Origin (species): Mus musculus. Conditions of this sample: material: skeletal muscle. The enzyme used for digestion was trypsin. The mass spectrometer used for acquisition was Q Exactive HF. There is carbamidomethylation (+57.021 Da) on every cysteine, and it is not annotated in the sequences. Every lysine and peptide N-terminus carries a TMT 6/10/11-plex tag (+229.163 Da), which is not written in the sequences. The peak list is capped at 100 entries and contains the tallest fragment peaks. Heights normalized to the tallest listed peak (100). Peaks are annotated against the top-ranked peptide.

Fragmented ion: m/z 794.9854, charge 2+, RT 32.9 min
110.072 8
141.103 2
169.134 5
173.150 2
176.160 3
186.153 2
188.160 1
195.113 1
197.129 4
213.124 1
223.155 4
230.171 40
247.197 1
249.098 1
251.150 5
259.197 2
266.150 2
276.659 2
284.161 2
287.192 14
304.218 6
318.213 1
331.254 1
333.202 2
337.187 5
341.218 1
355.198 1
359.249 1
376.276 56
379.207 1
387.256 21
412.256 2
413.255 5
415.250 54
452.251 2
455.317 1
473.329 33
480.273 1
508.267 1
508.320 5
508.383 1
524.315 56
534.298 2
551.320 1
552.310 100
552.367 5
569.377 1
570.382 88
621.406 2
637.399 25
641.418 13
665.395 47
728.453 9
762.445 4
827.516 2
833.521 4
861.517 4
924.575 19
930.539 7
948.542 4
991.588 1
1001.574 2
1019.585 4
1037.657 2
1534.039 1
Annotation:
b3: 552.310
y3: 570.382
y1: 376.276
a3: 524.315
b2: 415.250
b4: 665.395
intact tag: 230.171
y2: 473.329
a4: 637.399
a2: 387.256
y7: 924.575
b1: 287.192
y4: 641.418
y5: 728.453
imm. H: 110.072
b7-18: 930.539
int PV-28: 169.134
y3-18: 552.367
int HL: 251.150
b8: 1019.585
b7: 948.542
int PV: 197.129
b5: 762.445
int HL-28: 223.155
b6: 861.517
a6: 833.521
int PVS: 284.161
a1: 259.197
b3-18: 534.298
int PVSAP: 452.251
b8-18: 1001.574
int APP: 266.150
y6: 827.516
y8: 1037.657
y1-17: 359.249
int PP: 195.113
a8: 991.588
int PVSA: 355.198
int QHL: 379.207
y2-18: 455.317
Ranked matches:
#1 GQHLPVSAPPK | 99%
Mods: only the fixed ones | Monoisotopic mass: 1587.9503 Da | Error: +3.8 ppm | Protein: Titin (Ttn, A2ASS6) | Protein positions: 34498-34508 | Measured neutral mass: 1587.956 Da | Order not shown by the fragments: none